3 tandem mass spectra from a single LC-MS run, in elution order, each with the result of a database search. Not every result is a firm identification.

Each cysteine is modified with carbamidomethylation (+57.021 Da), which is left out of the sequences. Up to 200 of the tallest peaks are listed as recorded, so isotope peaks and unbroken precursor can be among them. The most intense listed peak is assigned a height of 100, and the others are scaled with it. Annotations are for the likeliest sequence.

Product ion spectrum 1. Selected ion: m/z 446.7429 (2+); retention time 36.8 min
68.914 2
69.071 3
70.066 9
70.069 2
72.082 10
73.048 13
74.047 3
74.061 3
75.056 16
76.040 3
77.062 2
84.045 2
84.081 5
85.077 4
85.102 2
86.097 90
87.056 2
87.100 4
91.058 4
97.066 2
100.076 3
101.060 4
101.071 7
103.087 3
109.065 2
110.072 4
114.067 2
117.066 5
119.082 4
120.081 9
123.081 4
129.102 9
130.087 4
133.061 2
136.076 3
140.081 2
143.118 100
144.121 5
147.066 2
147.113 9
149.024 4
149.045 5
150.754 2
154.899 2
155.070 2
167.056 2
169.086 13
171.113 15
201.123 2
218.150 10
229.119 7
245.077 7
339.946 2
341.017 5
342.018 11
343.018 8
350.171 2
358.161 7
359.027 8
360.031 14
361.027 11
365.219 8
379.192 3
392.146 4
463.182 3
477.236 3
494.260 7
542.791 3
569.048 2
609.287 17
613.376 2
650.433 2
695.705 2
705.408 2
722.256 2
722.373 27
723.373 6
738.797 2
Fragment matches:
y1 147.113
y2 218.150
y3 365.219
y4 494.260
y5 609.287
y6 722.373
b2 171.113
y1-H2O 129.102
y1-NH3 130.087
y2-NH3 201.123
y4-NH3 477.236
a2 143.118
int. LD 229.119
int. DE 245.077
int. LDE 358.161
int. DEF 392.146
int. DEFA 463.182
immonium E-H2O 84.045
immonium K-NH3 84.081
immonium L/I 86.097
immonium F 120.081
immonium L/I isotope 87.100
a2 isotope 144.121
y6 isotope 723.373
Ranked matches:
1. GILDEFAK | 0.99
Calculated monoisotopic mass: 891.4702 Da
Organism: Anaerostipes caccae

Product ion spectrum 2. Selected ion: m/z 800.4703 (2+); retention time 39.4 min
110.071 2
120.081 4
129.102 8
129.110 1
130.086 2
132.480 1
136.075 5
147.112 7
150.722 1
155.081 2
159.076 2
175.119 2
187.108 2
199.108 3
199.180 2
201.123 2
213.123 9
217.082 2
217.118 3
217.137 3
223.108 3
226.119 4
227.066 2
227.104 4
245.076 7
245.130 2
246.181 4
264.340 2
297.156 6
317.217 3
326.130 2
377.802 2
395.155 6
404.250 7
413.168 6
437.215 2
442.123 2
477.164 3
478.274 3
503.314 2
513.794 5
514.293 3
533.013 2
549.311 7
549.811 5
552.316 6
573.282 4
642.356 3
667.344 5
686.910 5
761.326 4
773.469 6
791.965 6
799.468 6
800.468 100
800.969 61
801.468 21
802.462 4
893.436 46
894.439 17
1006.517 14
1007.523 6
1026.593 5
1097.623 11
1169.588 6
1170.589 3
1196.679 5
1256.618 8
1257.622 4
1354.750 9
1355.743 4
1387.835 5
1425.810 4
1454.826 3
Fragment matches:
y1 147.112
y2 246.181
y3 317.217
y4 404.250
y5 503.314
b9^2 478.274
b10 1026.593
b10^2 513.794
b11 1097.623
b11^2 549.311
b12 1196.679
b13^2 642.356
b14 1354.750
y1-H2O 129.102
y1-NH3 130.086
y15-H2O 1425.810
parent-NH3^2 791.965
parent^2 800.468
int. PGA 226.119
int. PGAA 297.156
b10^2 isotope 514.293
b11^2 isotope 549.811
parent^2 isotope 800.969
parent^2 2nd isotope 801.468
b14 isotope 1355.743
Ranked matches:
1. RIMLSSLPGAAVSAVK | 0.90
Calculated monoisotopic mass: 1598.9178 Da
Organism: Anaerostipes caccae
Another precursor seems to contribute: EDVSYLPEDYTLR (2+, m/z 800.38): y1 175.119, b2 245.076, y4 552.316, y5 667.344, y7 893.436, y8 1006.517, y9 1169.588, y10 1256.618

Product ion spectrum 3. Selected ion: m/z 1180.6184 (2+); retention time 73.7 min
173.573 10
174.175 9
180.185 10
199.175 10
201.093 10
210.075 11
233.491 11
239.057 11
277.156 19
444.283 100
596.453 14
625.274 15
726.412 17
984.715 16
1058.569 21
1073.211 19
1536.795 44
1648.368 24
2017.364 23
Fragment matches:
y4 444.283
y9 1058.569
y13 1536.795
b2 277.156
Ranked matches:
1. YLYASLISDYLNCNLIPSIK | 0.60

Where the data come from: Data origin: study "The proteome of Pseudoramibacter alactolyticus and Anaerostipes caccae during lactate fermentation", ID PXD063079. The study covers Anaerostipes caccae and Pseudoramibacter alactolyticus. Experimental condition: material: cells; time: mid-exponential phase. The proteins were cleaved with trypsin. Acquisition details: instrument Q Exactive, fragmentation HCD.